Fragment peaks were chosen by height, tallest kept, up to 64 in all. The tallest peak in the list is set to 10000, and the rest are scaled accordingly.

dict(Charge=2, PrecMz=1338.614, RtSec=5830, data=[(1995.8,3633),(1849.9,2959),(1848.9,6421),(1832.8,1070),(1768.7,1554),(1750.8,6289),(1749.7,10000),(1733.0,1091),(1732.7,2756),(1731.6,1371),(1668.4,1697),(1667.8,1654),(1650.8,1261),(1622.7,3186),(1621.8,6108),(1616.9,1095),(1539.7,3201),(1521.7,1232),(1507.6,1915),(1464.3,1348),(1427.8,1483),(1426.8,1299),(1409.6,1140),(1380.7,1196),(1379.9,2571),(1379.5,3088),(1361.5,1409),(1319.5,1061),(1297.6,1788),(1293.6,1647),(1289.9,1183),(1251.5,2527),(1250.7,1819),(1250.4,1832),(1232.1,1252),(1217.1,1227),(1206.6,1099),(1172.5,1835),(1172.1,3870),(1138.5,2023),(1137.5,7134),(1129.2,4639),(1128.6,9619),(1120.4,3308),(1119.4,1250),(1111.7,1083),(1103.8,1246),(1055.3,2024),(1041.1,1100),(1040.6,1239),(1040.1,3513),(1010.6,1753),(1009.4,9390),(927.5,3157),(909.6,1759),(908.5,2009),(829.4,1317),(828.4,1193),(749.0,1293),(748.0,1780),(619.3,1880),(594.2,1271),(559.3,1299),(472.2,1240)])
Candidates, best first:
  GYISPYFVQNQELQTC[+57.0215]EFNNPK (confident, 99%)
Mods: carbamidomethylation on C16; Elemental formula: C120H174N30O38S; Share of listed intensity explained: 69%; Protein match: Uncharacterized protein (AB1Y20_020727, A0AB34JUF9); Measured neutral mass: 2675.213 Da; Order taken from the database: G1-I3, P5-Y6, C16-E17, N19-K22
Peaks accounted for:
472.2  y4
619.3  y5
828.4  b7
908.5  y7
927.5  b8
1009.4  y8
1010.6  y8 isotope
1119.4  y9-H2O
1120.4  y9-NH3
1128.6  y18^2+
1137.5  y9
1138.5  y9 isotope
1172.1  y19^2+
1250.7  y10
1297.6  b11
1361.5  y11-H2O
1379.5  y11
1409.6  b12-NH3
1426.8  b12
1507.6  y12
1521.7  b13-H2O
1539.7  b13
1621.8  y13
1622.7  y13 isotope
1650.8  b14-NH3
1667.8  b14
1732.7  y14-NH3
1749.7  y14
1750.8  y14 isotope
1768.7  b15
1848.9  y15
1849.9  y15 isotope
1995.8  y16

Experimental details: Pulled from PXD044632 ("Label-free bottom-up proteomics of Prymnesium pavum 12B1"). Sampled organism(s): Prymnesium parvum. Conditions of this sample: strain: 12B1; material: lyophilized cell pellet; extract: tryptic peptides (urea/SDS lysate). Peptides were produced with trypsin as the protease. The instrument was Orbitrap Fusion, and the fragmentation method was CID. Fragment masses are of low resolution, good to about 0.5 m/z.